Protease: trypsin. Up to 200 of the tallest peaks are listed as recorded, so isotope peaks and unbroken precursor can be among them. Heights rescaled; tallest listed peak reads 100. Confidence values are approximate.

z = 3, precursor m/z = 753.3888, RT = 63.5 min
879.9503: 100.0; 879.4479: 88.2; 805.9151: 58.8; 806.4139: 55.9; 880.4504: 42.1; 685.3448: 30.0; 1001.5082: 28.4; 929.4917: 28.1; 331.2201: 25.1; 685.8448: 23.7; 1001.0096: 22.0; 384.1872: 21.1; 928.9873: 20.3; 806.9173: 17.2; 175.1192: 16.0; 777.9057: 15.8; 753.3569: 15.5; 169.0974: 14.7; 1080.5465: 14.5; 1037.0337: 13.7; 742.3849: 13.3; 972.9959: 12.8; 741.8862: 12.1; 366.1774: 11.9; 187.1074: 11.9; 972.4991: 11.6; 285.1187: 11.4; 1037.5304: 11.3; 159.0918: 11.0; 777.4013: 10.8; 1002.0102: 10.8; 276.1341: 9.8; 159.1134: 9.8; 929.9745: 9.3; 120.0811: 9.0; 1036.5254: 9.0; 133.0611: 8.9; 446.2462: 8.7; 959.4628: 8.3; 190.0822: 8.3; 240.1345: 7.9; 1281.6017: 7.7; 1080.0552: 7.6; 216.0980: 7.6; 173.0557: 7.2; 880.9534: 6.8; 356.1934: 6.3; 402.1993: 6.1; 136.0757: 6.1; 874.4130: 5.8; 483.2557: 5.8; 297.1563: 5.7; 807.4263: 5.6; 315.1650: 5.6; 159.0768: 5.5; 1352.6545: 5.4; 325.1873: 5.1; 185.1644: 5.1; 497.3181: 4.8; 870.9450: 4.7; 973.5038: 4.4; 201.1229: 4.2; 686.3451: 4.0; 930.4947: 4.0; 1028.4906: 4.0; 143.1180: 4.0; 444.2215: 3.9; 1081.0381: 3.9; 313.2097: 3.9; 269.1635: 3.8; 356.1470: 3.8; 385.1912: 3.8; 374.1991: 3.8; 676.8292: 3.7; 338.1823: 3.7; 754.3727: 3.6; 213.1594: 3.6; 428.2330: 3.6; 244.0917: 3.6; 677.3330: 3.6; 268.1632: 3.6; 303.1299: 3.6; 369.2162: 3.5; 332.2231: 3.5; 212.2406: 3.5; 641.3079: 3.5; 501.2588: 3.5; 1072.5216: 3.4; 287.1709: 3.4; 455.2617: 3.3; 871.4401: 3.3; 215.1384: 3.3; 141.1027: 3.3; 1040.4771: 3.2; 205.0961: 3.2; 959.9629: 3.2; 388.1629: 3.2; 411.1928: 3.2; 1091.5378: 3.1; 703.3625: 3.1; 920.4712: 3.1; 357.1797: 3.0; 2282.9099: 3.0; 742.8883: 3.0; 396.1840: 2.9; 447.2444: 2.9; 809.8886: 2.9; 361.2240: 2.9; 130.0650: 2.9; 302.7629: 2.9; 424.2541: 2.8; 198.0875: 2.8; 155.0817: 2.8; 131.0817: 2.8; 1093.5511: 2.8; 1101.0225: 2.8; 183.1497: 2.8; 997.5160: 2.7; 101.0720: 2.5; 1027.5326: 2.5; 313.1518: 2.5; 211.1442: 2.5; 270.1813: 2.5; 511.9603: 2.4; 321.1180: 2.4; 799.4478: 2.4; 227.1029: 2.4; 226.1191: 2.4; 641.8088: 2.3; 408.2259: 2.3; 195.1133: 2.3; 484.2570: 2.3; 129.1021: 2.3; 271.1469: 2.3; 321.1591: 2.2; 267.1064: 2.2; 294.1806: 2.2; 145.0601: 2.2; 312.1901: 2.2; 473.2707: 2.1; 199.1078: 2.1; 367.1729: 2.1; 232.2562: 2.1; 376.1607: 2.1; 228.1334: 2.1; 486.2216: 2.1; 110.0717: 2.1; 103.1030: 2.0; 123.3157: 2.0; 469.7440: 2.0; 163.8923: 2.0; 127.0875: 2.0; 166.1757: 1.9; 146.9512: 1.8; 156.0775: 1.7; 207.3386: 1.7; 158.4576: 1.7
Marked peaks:
879.9503 y16++ iso1
879.4479 y16++
805.9151 y15++
806.4139 y15++ iso1
880.4504 y16++ iso2
685.3448 y12++
1001.5082 y19++ iso1
929.4917 y17++ iso1
331.2201 y2+
685.8448 y12++ iso1
1001.0096 y19++
384.1872 b5-H2O+
928.9873 y17++
806.9173 y15++ iso2
175.1192 y1+
777.9057 y14++ iso1
169.0974 b2-H2O+
1037.0337 y20++ iso1
742.3849 y13++ iso1
972.9959 y18++ iso1
741.8862 y13++
187.1074 b2+
972.4991 y18++
1037.5304 y20++ iso2
777.4013 y14++
1002.0102 y19++ iso2
276.1341 int FGA
159.1134 a2+
120.0811 imm(F)
1036.5254 y20++
446.2462 y3+
240.1345 b3-H2O+
1080.0552 y21++
216.0980 int SAG
880.9534 y16++ iso3
402.1993 b5+
483.2557 b6-H2O+
297.1563 b4-H2O+
807.4263 y15++ iso3
315.1650 b4+
159.0768 int SA
1352.6545 y12-NH3+
325.1873 int PLN
870.9450 y16-NH3++
973.5038 y18++ iso2
686.3451 y12++ iso2
313.2097 y2-H2O+
385.1912 b5-H2O+ iso1
676.8292 y12-NH3++
428.2330 y3-H2O+
677.3330 y12-NH3++ iso1
303.1299 int SAGS
332.2231 y2+ iso1
287.1709 a4+
871.4401 y16-NH3++ iso1
205.0961 int FG
920.4712 y17-NH3++
742.8883 y13++ iso2
424.2541 int PLNV
198.0875 int SAG-H2O
131.0817 int SA-CO
183.1497 int LP-CO
101.0720 imm(Q)
1027.5326 y20-H2O++
211.1442 int LP
484.2570 b6-H2O+ iso1
145.0601 int GS
228.1334 int LN
Putative peptide: VSAGSVFGALPLNVGEQADDRR (prob. 99%)
Calculated monoisotopic mass: 2257.1451 Da; Mass error: -0.2 ppm; Matched intensity: 73%; Backbone bonds with an ion: 13 of 21; Observed mass: 2257.145 Da